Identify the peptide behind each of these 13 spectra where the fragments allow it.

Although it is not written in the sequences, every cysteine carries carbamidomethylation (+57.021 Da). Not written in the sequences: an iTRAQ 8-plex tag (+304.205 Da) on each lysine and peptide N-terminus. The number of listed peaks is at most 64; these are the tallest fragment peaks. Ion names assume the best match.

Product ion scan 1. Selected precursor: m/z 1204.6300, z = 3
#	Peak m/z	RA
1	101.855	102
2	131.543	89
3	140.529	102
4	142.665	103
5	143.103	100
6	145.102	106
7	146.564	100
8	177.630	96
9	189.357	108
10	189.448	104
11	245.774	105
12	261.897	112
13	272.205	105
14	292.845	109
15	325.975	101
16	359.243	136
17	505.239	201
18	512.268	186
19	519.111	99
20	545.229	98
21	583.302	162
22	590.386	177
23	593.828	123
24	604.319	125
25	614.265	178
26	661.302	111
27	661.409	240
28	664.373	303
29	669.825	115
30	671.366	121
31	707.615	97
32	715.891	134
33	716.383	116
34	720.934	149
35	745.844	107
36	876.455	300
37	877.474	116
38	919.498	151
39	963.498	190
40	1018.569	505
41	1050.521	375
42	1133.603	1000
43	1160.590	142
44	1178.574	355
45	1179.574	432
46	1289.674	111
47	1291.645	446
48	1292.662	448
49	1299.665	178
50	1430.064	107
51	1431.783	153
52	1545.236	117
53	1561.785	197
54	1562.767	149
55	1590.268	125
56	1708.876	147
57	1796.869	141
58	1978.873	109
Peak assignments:
359.243 → y3 +LAR
664.373 → y6 +AAY
876.455 → y8 +PD
963.498 → y9 +S
1050.521 → y10 +S
1178.574 → y11 +Q
1291.645 → y12 +I
1561.785 → y15 +GNV
1708.876 → y16 +F
590.386 → b3 +TAL
661.409 → b4 +A
919.498 → b7 +SGN
1018.569 → b8 +V
1133.603 → b9 +D
1160.590 → y11-18
1299.665 → b11-18
512.268 → internal-PSLVD
583.302 → internal-PSLVDA
1179.574 → y11 isotope
Top candidate: TALASGNVDPSLVDAVSFGNVIQSSPDAAYLAR as its M+2 isotope
How sure: possible
Next best: TALASGNVDPSLVDAVSFGN(deam)VIQSSPDAAYLAR as its M+1 isotope, unlikely
The 1 Da shift has two readings: isotope or deamidation.

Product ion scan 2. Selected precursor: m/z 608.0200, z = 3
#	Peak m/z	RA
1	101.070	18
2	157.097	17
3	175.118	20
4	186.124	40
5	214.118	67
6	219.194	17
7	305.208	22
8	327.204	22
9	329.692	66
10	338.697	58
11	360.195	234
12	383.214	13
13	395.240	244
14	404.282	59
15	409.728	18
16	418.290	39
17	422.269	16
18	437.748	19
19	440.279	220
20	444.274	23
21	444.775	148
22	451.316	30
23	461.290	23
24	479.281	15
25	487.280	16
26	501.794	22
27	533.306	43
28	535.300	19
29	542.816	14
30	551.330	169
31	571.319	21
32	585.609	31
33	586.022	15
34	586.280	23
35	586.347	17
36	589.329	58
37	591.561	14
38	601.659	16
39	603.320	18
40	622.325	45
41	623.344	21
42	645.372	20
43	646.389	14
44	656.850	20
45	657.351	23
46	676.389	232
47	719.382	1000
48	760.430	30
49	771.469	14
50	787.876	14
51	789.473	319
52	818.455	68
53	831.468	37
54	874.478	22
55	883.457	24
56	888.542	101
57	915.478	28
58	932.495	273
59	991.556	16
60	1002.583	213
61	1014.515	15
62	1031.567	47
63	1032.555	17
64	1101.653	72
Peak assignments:
175.118 → y1 +R
535.300 → y4 +FNV
622.325 → y5 +S
719.382 → y6 +P
360.195 → y6^2+
818.455 → y7 +V
409.728 → y7^2+
932.495 → y8 +N
1031.567 → y9 +V
404.282 → b1 +V
676.389 → b4 +GSQ
789.473 → b5 +L
888.542 → b6 +V
1002.583 → b7 +N
1101.653 → b8 +V
915.478 → y8-17
771.469 → b5-18
186.124 → internal-VN-28
214.118 → internal-VN
327.204 → internal-LVN
101.070 → immonium Q
Top candidate: VGSQLVNVPSFNVR as its M+2 isotope
How sure: confident
Next best: none close
Chemical formula: C74[13C]7H134N23[15N]O23

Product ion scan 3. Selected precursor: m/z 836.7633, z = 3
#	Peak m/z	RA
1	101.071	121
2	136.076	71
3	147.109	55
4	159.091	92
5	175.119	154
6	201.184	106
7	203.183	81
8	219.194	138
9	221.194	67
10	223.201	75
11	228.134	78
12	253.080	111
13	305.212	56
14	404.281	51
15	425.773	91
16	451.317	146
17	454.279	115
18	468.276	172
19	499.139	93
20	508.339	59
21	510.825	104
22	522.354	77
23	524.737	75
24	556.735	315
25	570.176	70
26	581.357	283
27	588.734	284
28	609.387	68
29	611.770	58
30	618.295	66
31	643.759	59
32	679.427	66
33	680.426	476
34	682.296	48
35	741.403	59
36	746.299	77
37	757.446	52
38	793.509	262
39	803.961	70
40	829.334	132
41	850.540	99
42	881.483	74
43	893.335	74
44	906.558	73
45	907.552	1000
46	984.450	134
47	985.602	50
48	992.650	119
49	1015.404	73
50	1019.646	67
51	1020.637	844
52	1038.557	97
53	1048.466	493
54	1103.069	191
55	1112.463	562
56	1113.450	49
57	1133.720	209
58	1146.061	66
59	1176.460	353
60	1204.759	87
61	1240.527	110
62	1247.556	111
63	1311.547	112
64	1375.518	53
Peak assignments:
175.119 → y1 +R
746.299 → y5
893.335 → y6 +M(ox)
1176.460 → y8 +PW
588.734 → y8^2+
468.276 → b1 +Y
581.357 → b2 +I
680.426 → b3 +V
793.509 → b4 +I
850.540 → b5 +G
907.552 → b6 +G
1020.637 → b7 +I
1133.720 → b8 +I
1204.759 → b9 +A
829.334 → y6-64
1015.404 → y7-64
1112.463 → y8-64
556.735 → y8-64^2+
1240.527 → y9-64
228.134 → internal-IGG
101.071 → immonium Q
136.076 → immonium Y
159.091 → immonium W
305.212 → cleaved tag
Top candidate: YIVIGGIIAQPWM(ox)MNM(diox)YR
How sure: possible
Next best: YIVIGGIIAQPWM(ox)M(diox)NMYR, unlikely; YIVIGGIIAQPWMM(diox)NM(ox)YR, unlikely
The site of the modification is ambiguous.

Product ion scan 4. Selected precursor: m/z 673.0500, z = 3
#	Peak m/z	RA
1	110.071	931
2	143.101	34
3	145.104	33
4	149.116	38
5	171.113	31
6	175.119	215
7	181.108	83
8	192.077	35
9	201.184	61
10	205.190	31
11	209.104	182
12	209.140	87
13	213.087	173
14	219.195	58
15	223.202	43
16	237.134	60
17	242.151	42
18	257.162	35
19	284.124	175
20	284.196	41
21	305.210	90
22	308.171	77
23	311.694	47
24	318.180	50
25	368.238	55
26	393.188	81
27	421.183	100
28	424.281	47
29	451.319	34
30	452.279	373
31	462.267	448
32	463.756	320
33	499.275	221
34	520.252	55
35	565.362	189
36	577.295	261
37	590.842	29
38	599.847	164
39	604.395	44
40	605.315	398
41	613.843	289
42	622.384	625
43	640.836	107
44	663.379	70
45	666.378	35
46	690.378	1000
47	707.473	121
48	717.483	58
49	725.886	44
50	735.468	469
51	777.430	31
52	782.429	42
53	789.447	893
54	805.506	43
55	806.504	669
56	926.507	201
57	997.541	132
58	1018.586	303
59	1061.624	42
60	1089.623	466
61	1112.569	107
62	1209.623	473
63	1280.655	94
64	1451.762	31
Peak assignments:
175.119 → y1 +R
462.267 → y4 +STV
577.295 → y5 +D
690.378 → y6 +I
789.447 → y7 +V
926.507 → y8 +H
463.756 → y8^2+
997.541 → y9 +A
499.275 → y9^2+
1112.569 → y10 +D
1209.623 → y11 +P
605.315 → y11^2+
1280.655 → y12 +A
640.836 → y12^2+
725.886 → y14^2+ +GL
782.429 → y15^2+ +L
452.279 → b1 +F
565.362 → b2 +L
622.384 → b3 +G
735.468 → b4 +L
806.504 → b5 +A
1018.586 → b7 +PD
1089.623 → b8 +A
613.843 → b9^2+ +H
663.379 → b10^2+ +V
777.430 → b12^2+ +ID
257.162 → y2-17
424.281 → a1
707.473 → a4
1061.624 → a8
666.378 → p-18^3+
171.113 → internal-LG
181.108 → internal-AH-28
209.104 → internal-AH
209.140 → internal-HV-28
213.087 → internal-PD
237.134 → internal-HV
242.151 → internal-GLA
284.124 → internal-APD
284.196 → internal-LGL
308.171 → internal-AHV
421.183 → internal-PDAH
520.252 → internal-PDAHV
110.071 → immonium H
305.210 → cleaved tag
Top candidate: FLGLAPDAHVIDSTVR as its M+2 isotope
How sure: confident
Next best: none close
Chemical formula: C84[13C]7H147N24[15N]O26

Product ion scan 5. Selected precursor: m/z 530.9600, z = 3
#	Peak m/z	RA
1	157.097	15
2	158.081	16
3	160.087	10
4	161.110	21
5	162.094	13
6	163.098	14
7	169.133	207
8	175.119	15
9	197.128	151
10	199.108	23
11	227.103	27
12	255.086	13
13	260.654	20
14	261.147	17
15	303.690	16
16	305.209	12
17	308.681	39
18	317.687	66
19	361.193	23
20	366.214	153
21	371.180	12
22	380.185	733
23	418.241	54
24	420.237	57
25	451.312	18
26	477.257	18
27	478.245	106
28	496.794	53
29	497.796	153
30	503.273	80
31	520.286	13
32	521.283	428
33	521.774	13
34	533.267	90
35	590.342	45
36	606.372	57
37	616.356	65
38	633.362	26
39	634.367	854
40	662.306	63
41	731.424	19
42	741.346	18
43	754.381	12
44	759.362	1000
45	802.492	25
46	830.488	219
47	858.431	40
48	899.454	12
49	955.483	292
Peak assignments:
175.119 → y1 +R
418.241 → y4 +GSV
533.267 → y5 +D
662.306 → y6 +E
759.362 → y7 +P
380.185 → y7^2+
858.431 → y8 +V
955.483 → y9 +P
478.245 → y9^2+
420.237 → b1 +D
521.283 → b2 +T
634.367 → b3 +I
731.424 → b4 +P
830.488 → b5 +V
741.346 → y7-18
371.180 → y7-18^2+
503.273 → b2-18
616.356 → b3-18
606.372 → a3
802.492 → a5
169.133 → internal-PV-28
197.128 → internal-PV
199.108 → internal-PE-28
227.103 → internal-PE
Top candidate: DTIPVPEDGSVR as its M+2 isotope
How sure: confident
Next best: none close
Chemical formula: C61[13C]7H113N18[15N]O24

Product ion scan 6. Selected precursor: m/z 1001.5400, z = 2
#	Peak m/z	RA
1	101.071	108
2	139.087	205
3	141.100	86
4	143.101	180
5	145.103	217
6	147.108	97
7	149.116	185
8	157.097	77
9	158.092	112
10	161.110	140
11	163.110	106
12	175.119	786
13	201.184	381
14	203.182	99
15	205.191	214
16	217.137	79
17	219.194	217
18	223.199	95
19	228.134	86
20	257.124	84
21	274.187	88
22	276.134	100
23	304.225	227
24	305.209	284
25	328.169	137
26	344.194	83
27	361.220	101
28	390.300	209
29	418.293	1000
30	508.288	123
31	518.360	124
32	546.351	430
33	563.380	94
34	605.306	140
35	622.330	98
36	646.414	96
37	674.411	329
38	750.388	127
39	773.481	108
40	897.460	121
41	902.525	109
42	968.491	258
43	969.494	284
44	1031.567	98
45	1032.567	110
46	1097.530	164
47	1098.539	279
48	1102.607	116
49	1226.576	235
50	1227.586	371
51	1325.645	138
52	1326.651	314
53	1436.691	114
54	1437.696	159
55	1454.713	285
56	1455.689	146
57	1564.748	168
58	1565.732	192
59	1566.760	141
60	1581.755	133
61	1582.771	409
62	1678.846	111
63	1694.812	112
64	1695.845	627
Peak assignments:
175.119 → y1 +R
274.187 → y2 +V
361.220 → y3 +S
508.288 → y4 +F
622.330 → y5 +N
750.388 → y6 +Q
897.460 → y7 +F
968.491 → y8 +A
1097.530 → y9 +E
1226.576 → y10 +E
1325.645 → y11 +V
1581.755 → y13 +QQ
418.293 → b1 +L
546.351 → b2 +Q
674.411 → b3 +Q
773.481 → b4 +V
902.525 → b5 +E
1031.567 → b6 +E
1102.607 → b7 +A
158.092 → y1-17
344.194 → y3-17
605.306 → y5-17
1436.691 → y12-17
1564.748 → y13-17
390.300 → a1
518.360 → a2
646.414 → a3
228.134 → internal-QV
257.124 → internal-QQ
276.134 → internal-FQ
101.071 → immonium Q
969.494 → y8 isotope
1032.567 → b6 isotope
1098.539 → y9 isotope
1227.586 → y10 isotope
1326.651 → y11 isotope
1437.696 → y12-17 isotope
1582.771 → y13 isotope
Top candidate: LQQVEEAFQNFSVR as its M+3 isotope
How sure: confident
Next best: none close
Chemical formula: C82[13C]7H139N24[15N]O27

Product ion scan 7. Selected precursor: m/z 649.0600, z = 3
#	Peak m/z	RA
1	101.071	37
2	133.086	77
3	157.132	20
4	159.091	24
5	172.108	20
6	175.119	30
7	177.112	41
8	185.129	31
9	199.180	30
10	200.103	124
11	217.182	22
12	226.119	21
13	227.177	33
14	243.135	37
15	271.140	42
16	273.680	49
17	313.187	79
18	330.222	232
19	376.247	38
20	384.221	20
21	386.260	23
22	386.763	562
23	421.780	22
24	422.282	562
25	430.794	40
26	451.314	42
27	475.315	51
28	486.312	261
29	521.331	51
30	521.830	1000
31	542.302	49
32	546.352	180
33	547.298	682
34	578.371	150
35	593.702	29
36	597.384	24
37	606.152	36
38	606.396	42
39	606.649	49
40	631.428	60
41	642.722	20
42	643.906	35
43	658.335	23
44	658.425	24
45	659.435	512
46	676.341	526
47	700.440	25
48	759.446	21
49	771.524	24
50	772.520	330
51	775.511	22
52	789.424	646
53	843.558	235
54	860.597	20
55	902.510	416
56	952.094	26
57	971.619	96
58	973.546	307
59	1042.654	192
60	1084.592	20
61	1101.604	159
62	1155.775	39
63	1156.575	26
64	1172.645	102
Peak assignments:
175.119 → y1 +R
547.298 → y4 +PQF
676.341 → y5 +E
789.424 → y6 +L
902.510 → y7 +L
973.546 → y8 +A
1101.604 → y9 +Q
1172.645 → y10 +A
376.247 → b1 +A
475.315 → b2 +V
546.352 → b3 +A
659.435 → b4 +L
772.520 → b5 +L
843.558 → b6 +A
971.619 → b7 +Q
1042.654 → b8 +A
658.335 → y5-18
542.302 → y9-18^2+
642.722 → p-18^3+
157.132 → internal-AL-28
172.108 → internal-AQ-28
185.129 → internal-AL
199.180 → internal-LL-28
200.103 → internal-AQ
226.119 → internal-PQ
227.177 → internal-LL
243.135 → internal-LE
271.140 → internal-AQA
313.187 → internal-LAQ
384.221 → internal-LAQA
101.071 → immonium Q
Top candidate: AVALLAQALLEPQFR as its M+1 isotope
How sure: confident
Next best: none close
Chemical formula: C83[13C]7H150N23[15N]O23

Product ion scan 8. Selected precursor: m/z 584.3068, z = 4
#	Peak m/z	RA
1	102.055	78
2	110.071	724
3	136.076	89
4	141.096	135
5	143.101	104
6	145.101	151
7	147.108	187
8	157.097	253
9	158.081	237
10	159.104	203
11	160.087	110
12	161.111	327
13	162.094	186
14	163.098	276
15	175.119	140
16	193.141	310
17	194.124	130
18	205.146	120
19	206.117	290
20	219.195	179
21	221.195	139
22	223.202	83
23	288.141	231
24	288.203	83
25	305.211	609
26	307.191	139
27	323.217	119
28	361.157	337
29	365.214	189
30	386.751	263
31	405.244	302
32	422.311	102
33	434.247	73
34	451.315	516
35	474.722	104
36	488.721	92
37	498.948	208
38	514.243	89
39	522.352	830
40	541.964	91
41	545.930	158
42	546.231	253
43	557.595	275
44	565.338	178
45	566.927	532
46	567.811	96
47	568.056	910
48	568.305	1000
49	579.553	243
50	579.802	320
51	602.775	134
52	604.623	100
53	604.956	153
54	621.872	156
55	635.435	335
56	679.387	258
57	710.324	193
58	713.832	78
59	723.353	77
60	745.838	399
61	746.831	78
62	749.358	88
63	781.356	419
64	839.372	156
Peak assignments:
451.315 → y1 +K
522.352 → y2 +A
635.435 → y3 +L
386.751 → y4^2+ +H
565.338 → y8^2+
621.872 → y9^2+ +I
679.387 → y10^2+ +D
498.948 → y11^3+ +H
541.964 → y12^3+ +E
710.324 → b3 +M(ox)Q(deam)E
839.372 → b4 +E
488.721 → b5^2+ +H
546.231 → b6^2+ +D
602.775 → b7^2+ +I
745.838 → b10^2+ +SQA
781.356 → b11^2+ +A
566.927 → b12^3+ +H
604.623 → b13^3+ +L
568.056 → p-64^4+
579.553 → p-18^4+
579.802 → p-17^4+
102.055 → immonium E
110.071 → immonium H
305.211 → cleaved tag
568.305 → p-64^4+ isotope
604.956 → b13^3+ isotope
Top candidate: M(ox)Q(deam)EEHDISQAAHLAK as its M+1 isotope
How sure: probable
Next best: none close
Chemical formula: C85[13C]14H161N27[15N]2O33S

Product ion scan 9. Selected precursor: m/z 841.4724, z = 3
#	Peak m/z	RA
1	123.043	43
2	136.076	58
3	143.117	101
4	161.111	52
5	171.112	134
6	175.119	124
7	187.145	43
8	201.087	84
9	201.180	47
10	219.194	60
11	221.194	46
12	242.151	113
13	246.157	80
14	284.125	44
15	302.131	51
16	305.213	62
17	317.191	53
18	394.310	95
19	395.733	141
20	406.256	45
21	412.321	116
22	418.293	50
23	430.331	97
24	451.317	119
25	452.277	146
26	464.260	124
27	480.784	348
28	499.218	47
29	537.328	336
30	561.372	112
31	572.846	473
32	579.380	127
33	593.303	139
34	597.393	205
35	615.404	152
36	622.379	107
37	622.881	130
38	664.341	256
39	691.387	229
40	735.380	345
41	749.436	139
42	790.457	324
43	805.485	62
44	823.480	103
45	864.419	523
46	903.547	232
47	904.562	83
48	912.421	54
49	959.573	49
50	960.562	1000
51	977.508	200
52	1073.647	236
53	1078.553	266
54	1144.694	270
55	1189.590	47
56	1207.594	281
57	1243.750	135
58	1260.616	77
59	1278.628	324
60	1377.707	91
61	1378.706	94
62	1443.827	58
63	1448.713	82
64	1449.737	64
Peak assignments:
175.119 → y1 +R
246.157 → y2 +A
317.191 → y3 +A
464.260 → y4 +F
593.303 → y5 +E
664.341 → y6 +A
735.380 → y7 +A
864.419 → y8 +E
977.508 → y9 +L
1078.553 → y10 +T
1207.594 → y11 +E
1278.628 → y12 +A
1377.707 → y13 +V
1448.713 → y14 +A
406.256 → b1 +T
691.387 → b4 +VGQ(deam)
790.457 → b5 +V
903.547 → b6 +L
960.562 → b7 +G
1073.647 → b8 +I
1144.694 → b9 +A
1243.750 → b10 +V
1443.827 → b12 +AE
1189.590 → y11-18
1260.616 → y12-18
143.117 → internal-LG-28
171.112 → internal-LG
201.087 → internal-AE
242.151 → internal-GIA
305.213 → cleaved tag
1378.706 → y13 isotope
Top candidate: TVGQ(deam)VLGIAVAETLEAAEFAAR as its M+1 isotope
How sure: probable
Next best: none close
Chemical formula: C105[13C]7H185N28[15N]O36

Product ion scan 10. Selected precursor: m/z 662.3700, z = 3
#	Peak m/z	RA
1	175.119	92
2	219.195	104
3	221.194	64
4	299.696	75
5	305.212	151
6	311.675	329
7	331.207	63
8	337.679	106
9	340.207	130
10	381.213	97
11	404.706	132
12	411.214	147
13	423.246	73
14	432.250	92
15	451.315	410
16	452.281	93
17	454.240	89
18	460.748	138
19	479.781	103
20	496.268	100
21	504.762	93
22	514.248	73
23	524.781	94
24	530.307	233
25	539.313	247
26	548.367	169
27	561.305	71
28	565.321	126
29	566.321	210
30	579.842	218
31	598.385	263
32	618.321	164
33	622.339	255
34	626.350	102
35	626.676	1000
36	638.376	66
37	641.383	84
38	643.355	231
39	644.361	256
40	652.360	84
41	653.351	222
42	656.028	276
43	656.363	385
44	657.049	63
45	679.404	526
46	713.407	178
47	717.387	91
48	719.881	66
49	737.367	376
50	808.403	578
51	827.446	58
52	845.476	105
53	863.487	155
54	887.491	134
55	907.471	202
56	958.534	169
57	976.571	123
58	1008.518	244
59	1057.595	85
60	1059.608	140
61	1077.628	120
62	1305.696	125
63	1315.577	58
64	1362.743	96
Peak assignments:
175.119 → y1 +R
331.207 → y3 +GV
565.321 → y5 +PH
622.339 → y6 +G
311.675 → y6^2+
737.367 → y7 +D
808.403 → y8 +A
404.706 → y8^2+
907.471 → y9 +V
454.240 → y9^2+
1008.518 → y10 +T
504.762 → y10^2+
561.305 → y11^2+ +L
1305.696 → y13 +PS
653.351 → y13^2+
452.281 → b1 +F
566.321 → b2 +N
679.404 → b3 +L
863.487 → b5 +PS
976.571 → b6 +L
1077.628 → b7 +T
1362.743 → b10 +VAD
827.446 → b13^2+ +GPH
845.476 → b5-18
1059.608 → b7-18
656.028 → p-18^3+
656.363 → p-17^3+
305.212 → cleaved tag
Top candidate: FNLPSLTVADGPHGVR as its M+1 isotope
How sure: confident
Next best: none close
Chemical formula: C82[13C]7H142N25[15N]O25

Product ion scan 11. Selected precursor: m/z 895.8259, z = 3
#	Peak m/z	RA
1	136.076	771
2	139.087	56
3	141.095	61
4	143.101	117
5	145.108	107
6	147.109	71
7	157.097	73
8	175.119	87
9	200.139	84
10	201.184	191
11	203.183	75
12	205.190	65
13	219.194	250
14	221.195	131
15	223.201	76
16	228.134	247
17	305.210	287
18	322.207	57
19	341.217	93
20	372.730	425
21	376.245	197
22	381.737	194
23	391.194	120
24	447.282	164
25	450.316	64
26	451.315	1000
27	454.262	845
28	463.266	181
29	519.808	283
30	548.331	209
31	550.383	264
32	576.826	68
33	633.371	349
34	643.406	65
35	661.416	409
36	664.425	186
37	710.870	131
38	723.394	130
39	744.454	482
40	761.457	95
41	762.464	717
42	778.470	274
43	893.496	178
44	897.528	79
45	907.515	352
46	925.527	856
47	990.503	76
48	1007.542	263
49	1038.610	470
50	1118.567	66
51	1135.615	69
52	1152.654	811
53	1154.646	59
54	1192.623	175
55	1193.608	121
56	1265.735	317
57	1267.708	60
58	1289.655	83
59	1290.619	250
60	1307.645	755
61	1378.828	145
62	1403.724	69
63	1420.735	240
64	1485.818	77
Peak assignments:
451.315 → y1 +K
550.383 → y2 +V
664.425 → y3 +N
778.470 → y4 +N
893.496 → y5 +D
1007.542 → y6 +N
1135.615 → y7 +Q
1192.623 → y8 +G
1307.645 → y9 +N(deam)
1420.735 → y10 +L
710.870 → y10^2+
376.245 → b1 +A
447.282 → b2 +A
548.331 → b3 +T
661.416 → b4 +L
762.464 → b5 +T
925.527 → b6 +Y
1038.610 → b7 +I
1152.654 → b8 +N
1265.735 → b9 +L
1378.828 → b10 +L
761.457 → y4-17
990.503 → y6-17
1118.567 → y7-17
1289.655 → y9-18
1290.619 → y9-17
1403.724 → y10-17
643.406 → b4-18
744.454 → b5-18
907.515 → b6-18
897.528 → a6
200.139 → internal-IN-28
228.134 → internal-IN
341.217 → internal-INL
391.194 → internal-YIN
136.076 → immonium Y
305.210 → cleaved tag
Top candidate: AATLTYINLLN(deam)GQNDNNVK
How sure: likely
Next best: AATLTYINLLNGQ(deam)NDNNVK, unlikely

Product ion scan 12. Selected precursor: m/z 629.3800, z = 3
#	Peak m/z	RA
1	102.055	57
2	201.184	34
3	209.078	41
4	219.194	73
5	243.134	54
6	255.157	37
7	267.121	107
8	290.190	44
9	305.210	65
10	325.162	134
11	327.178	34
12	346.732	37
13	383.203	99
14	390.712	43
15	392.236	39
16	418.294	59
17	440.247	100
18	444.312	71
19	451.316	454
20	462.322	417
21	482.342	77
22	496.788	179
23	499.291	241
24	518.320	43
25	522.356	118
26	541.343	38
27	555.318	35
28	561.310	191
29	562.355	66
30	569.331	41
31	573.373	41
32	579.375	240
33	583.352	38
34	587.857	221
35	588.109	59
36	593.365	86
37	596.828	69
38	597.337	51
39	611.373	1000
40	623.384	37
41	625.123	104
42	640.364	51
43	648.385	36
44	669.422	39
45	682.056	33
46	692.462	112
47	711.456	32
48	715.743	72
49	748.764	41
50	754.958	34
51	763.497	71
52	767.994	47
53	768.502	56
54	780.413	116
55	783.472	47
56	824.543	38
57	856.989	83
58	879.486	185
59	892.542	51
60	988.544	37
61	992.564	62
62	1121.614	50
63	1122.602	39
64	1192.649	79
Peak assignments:
451.316 → y1 +K
579.375 → y2 +Q
290.190 → y2^2+
692.462 → y3 +L
346.732 → y3^2+
763.497 → y4 +A
892.542 → y5 +E
518.320 → b2 +NV
780.413 → b4 +FD
879.486 → b5 +V
992.564 → b6 +I
1121.614 → b7 +E
1192.649 → b8 +A
562.355 → y2-17
102.055 → immonium E
305.210 → cleaved tag
Top candidate: NVFDVIEALQK as its M+2 isotope
How sure: confident
Next best: none close
Chemical formula: C72[13C]14H142N20[15N]2O24

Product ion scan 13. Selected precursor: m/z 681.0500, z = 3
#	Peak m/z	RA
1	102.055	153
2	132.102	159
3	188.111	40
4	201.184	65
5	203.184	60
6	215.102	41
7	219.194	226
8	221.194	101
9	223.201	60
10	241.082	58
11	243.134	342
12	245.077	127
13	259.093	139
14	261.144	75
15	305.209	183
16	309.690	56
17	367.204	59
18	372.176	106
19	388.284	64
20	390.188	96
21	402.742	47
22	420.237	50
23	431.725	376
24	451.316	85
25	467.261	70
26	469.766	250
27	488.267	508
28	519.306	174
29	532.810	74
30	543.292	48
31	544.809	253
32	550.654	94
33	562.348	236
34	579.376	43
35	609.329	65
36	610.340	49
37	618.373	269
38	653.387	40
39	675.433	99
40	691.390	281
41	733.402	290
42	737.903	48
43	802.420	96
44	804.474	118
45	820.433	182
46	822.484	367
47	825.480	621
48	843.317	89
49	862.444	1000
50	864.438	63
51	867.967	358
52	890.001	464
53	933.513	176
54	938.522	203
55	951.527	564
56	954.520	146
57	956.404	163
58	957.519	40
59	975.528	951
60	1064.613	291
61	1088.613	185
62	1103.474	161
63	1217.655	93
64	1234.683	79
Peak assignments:
132.102 → y1 +L
261.144 → y2 +E
390.188 → y3 +E
822.484 → y4 +K
951.527 → y5 +E
1064.613 → y6 +L
532.810 → y6^2+
420.237 → b1 +D
519.306 → b2 +V
618.373 → b3 +V
733.402 → b4 +D
862.444 → b5 +E
975.528 → b6 +I
1088.613 → b7 +L
1217.655 → b8 +E
825.480 → b9^2+ +K
890.001 → b10^2+ +E
954.520 → b11^2+ +E
243.134 → y2-18
372.176 → y3-18
804.474 → y4-18
402.742 → y4-18^2+
933.513 → y5-18
467.261 → y5-18^2+
957.519 → b6-18
215.102 → internal-VD
241.082 → internal-EE-18
245.077 → internal-DE
259.093 → internal-EE
562.348 → internal-EK
675.433 → internal-LEK
691.390 → internal-EKE
820.433 → internal-EKEE
102.055 → immonium E
Top candidate: DVVDEILEKEEL as its M+2 isotope
How sure: possible
Next best: DVVDELLEKEEL as its M+2 isotope, possible
The I/L forms fit the peaks equally well.

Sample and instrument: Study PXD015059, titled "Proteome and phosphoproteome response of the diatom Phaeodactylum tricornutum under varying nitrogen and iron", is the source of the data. Origin (species): Phaeodactylum tricornutum. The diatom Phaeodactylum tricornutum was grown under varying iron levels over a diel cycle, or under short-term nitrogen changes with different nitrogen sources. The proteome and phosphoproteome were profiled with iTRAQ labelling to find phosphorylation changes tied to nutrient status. Proteolysis was carried out with trypsin. Mass spectrometer used: LTQ Orbitrap Velos.